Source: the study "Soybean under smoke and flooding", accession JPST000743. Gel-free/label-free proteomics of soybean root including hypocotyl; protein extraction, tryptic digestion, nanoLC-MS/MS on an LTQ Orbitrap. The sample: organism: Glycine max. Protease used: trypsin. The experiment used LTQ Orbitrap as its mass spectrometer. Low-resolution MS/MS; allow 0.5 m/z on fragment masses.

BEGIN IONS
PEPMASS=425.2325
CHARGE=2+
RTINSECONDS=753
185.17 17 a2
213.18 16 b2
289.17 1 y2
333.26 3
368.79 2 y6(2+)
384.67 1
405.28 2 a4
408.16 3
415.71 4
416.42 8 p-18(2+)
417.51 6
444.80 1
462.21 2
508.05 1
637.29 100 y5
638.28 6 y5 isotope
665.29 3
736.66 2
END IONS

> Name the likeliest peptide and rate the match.
LVGYQNR
Reliability: firm, 98%
Other candidates: n/a

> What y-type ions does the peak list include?
y2, y5 and y6.